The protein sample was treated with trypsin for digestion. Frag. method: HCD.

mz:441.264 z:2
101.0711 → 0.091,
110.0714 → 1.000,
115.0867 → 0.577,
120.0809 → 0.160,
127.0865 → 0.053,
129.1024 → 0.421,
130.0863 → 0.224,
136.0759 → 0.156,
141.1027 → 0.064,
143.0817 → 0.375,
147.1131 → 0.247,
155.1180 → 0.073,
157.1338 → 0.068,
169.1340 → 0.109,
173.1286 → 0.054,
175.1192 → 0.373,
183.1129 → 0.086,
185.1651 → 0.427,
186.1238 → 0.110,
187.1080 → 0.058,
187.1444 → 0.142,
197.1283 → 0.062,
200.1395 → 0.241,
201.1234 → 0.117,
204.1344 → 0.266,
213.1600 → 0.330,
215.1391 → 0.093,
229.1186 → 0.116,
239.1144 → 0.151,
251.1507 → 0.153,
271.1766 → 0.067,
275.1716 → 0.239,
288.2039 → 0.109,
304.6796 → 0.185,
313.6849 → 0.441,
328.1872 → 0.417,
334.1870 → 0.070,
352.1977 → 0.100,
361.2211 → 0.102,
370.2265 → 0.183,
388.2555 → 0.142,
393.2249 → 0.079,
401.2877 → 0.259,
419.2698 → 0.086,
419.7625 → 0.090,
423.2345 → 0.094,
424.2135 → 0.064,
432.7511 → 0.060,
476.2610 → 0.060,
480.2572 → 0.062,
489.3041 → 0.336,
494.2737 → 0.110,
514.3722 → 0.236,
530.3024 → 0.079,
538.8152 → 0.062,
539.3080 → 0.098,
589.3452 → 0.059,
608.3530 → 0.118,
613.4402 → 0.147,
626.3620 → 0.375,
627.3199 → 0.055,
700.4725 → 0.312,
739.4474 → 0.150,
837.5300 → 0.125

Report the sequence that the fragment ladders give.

Charge 2+ and m/z 441.264 put the neutral mass of the precursor at 880.513 Da.

y ladder as read from the C-terminus, with water plus a proton (19.018) as the base:
y1 147.1131: +128.0953 = K
y2 204.1344: +57.0213 = G
y3 275.1716: +71.0372 = A
y4 388.2555: +113.0839 = L/I
y5 489.3041: +101.0486 = T
y6 626.3620: +137.0579 = H
y7 739.4474: +113.0854 = L/I
Last y ion to whole peptide (MH+): 142.07 = maybe A + A

b-ion ladder, read starting at the N-terminus, from a single proton (1.007):
b? 143.0817: +142.0744 = maybe A + A
b? 393.2249: +250.1432 = a gap, perhaps H + L/I
b? 494.2737: +101.0488 = T

These steps get as far as (142.0744 Da)LHTLAGK, leaving the gaps open. Read L as L or I.

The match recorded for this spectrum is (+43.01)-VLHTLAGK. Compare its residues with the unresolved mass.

- (+43.01)-V: calculated 142.074, observed 142.0744
Peptide mass: 880.513 Da (calculated).

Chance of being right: 90%
Fragment ions: 147.11 -> y1, 204.13 -> y2, 275.17 -> y3, 388.26 -> y4, 489.30 -> y5, 626.36 -> y6, 313.68 -> y6++, 739.45 -> y7, 370.23 -> y7++, 143.08 -> b1, 393.22 -> b3, 494.27 -> b4, 129.10 -> y1-H2O, 130.09 -> y1-NH3, 186.12 -> y2-H2O, 187.11 -> y2-NH3, 608.35 -> y6-H2O, 304.68 -> y6-H2O++, 361.22 -> y7-H2O++, 476.26 -> b4-H2O, 589.35 -> b5-H2O, 115.09 -> a1, 432.75 -> precursor-NH3++, 187.14 -> internal-TL-CO, 197.13 -> internal-TL-H2O, 215.14 -> internal-TL, 239.11 -> internal-HT, 251.15 -> internal-LH, 334.19 -> internal-LHT-H2O, 352.20 -> internal-LHT, 423.23 -> internal-HTLA, 110.07 -> imm. H